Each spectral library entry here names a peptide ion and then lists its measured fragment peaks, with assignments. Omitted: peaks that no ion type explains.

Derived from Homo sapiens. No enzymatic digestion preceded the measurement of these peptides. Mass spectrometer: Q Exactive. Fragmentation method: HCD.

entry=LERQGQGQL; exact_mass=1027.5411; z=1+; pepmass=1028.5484
m/z (Th);height;label
399.238;13;b3
527.300;10;b4
695.348;10;b6-17
769.397;9;b7
786.419;69;y7
897.456;24;b8
915.465;100;y8
1011.529;61;parent-17
//
Posterior probability: 99%

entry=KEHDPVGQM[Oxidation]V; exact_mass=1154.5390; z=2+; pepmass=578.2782
m/z (Th);height;label
84.045;25;E-18 immonium
84.081;100;K-17 immonium
101.071;17;Q immonium
102.055;22;E immonium
110.072;37;H immonium
201.125;31;y2-64
240.133;21;b2-18
253.092;17;internal-HD
265.121;83;y2
395.203;28;b3
437.708;16;b8-17^2+
446.220;64;b8^2+
450.203;19;y4
510.231;83;b4
511.228;28;b9-17^2+
519.738;49;b9^2+
546.281;71;parent-64^2+
646.321;37;y6
706.352;54;b6
763.372;23;b7
891.432;56;b8
1010.417;22;y9-17
//
Posterior probability: 99%

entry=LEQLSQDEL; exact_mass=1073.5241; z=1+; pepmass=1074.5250
m/z (Th);height;label
86.097;33;L/I immonium
101.071;28;Q immonium
243.133;19;b2
371.192;65;b3
460.166;16;internal-SQDE
484.282;21;b4
814.396;19;b7
943.426;28;b8
961.438;100;y8
1056.518;42;parent-18
1057.504;26;parent-17
//
Posterior probability: 90%